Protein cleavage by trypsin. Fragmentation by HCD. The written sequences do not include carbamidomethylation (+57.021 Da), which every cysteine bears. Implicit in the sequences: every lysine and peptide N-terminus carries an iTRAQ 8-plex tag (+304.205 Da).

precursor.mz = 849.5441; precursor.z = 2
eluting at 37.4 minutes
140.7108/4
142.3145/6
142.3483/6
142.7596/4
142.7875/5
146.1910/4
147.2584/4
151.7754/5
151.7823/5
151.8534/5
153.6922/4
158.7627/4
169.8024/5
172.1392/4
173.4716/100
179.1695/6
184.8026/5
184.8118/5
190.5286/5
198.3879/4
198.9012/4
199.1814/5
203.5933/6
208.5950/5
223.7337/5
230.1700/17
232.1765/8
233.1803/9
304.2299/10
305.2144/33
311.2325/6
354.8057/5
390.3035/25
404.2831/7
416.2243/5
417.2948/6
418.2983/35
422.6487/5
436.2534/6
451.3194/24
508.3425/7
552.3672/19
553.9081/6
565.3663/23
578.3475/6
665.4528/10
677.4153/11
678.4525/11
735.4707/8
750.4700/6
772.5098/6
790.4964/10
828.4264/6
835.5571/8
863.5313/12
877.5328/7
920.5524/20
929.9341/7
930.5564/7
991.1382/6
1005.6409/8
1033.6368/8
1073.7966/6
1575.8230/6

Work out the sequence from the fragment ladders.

The precursor at m/z 849.5441, charge 2+, has a neutral mass of 1697.074 Da.

Take water plus a proton (19.018) as the start and read the y series from the C-terminus:
y1 451.3194: +432.3016 = K(+304.21)
y2 552.3672: +101.0478 = T
y3 665.4528: +113.0856 = L/I
y5 835.5571: +170.1043 = a gap that could be A + V, or G + L/I
Mass difference, last y ion to MH+: 862.52 = an unassigned stretch

Series: b; read from: N-terminus; start: a proton (1.007):
b1 418.2983: +417.2910 = L/I with the terminal +304.21
b2 565.3663: +147.0680 = F
b3 678.4525: +113.0862 = L/I
b4 735.4707: +57.0182 = G
b5 863.5313: +128.0606 = Q
b6 920.5524: +57.0211 = G
b7 1033.6368: +113.0844 = L/I
The gap from the last b ion to the whole peptide (MH+, less water) is 646.43, which corresponds to an unassigned stretch

Peptide match LFLGQGLITK; calc. mass 1697.070 Da. The ladders do not distinguish L from I.

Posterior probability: 0.99
Interpreted peaks:
418.2983 b1
305.2144 intact tag
390.3035 a1
451.3194 y1
565.3663 b2
920.5524 b6
552.3672 y2
863.5313 b5
678.4525 b3
665.4528 y3
835.5571 y5
1005.6409 a7
1033.6368 b7
735.4707 b4